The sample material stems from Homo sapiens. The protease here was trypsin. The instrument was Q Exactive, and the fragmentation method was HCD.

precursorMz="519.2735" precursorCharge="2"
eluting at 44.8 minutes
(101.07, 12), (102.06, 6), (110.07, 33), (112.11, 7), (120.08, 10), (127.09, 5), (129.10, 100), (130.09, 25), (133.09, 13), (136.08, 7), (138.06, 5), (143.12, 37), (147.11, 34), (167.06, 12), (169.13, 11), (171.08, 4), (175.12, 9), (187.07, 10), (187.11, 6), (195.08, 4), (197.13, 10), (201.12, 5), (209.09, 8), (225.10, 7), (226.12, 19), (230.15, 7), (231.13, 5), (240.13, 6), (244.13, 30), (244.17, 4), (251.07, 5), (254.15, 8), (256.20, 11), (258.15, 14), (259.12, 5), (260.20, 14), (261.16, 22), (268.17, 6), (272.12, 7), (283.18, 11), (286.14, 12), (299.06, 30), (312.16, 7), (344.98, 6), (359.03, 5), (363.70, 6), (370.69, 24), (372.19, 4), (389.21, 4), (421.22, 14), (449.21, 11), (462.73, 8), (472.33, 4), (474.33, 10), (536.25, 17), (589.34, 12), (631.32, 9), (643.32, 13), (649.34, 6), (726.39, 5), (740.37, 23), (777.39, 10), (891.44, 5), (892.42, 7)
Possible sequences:
- (+26)-LGDHSLQNK (75%)
- other (25%)
Neutral mass: 1036.532 Da
Labelled peaks: 147.11 y1 | 261.16 y2 | 389.21 y3 | 589.34 y5 | 726.39 y6 | 363.70 y6(2+) | 421.22 y7(2+) | 197.13 b2 | 312.16 b3 | 449.21 b4 | 536.25 b5 | 649.34 b6 | 777.39 b7 | 891.44 b8 | 129.10 y1-H2O | 130.09 y1-NH3 | 244.13 y2-NH3 | 372.19 y3-NH3 | 631.32 b6-H2O | 112.11 a1 | 169.13 a2 | 101.07 Imm-Q | 110.07 Imm-H